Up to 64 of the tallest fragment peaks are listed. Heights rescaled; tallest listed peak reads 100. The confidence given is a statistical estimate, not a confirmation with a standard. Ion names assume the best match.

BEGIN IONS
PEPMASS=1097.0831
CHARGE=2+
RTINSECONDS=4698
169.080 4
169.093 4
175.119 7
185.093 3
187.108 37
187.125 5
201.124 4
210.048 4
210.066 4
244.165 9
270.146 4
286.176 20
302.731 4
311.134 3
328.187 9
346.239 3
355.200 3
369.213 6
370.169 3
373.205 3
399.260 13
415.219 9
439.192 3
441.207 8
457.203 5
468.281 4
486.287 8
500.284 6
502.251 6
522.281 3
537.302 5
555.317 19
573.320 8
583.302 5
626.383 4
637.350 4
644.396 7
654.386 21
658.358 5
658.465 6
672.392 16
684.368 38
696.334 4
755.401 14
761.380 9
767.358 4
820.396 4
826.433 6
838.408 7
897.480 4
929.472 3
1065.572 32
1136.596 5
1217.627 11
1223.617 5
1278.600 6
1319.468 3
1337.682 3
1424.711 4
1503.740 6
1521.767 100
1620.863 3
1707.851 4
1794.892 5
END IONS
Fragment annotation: y2 = 244.165, y6 = 500.284, y8 = 684.368, y9 = 755.401, y10 = 826.433, y11 = 897.480, y13 = 1065.572, y14 = 1136.596, y15 = 1223.617, y17 = 1337.682, y18 = 1424.711, y19 = 1521.767, y19^2+ = 761.380, y20 = 1620.863, y21 = 1707.851, y22 = 1794.892, b2 = 286.176, b3 = 399.260, b4 = 486.287, b5 = 573.320, b6 = 672.392, y4-NH3 = 369.213, y19-H2O = 1503.740, b4-H2O = 468.281, b5-H2O = 555.317, b6-H2O = 654.386, a6 = 644.396, internal PS = 185.093, internal SV = 187.108, internal LS = 201.124, internal PSGGA = 370.169, internal PSGGAA = 441.207, internal PSGGSA = 457.203
Rank 1: VK[Carboxymethyl]LSSVPSGGSAPAAAAPSGGAAPK
Confidence in the match: fair
Neutral mass: 2192.152 Da

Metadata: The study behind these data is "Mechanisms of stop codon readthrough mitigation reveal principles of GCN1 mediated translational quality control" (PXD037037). Species in the dataset: Caenorhabditis elegans and Homo sapiens. enzyme=trypsin. These are HCD spectra acquired on Q Exactive HF.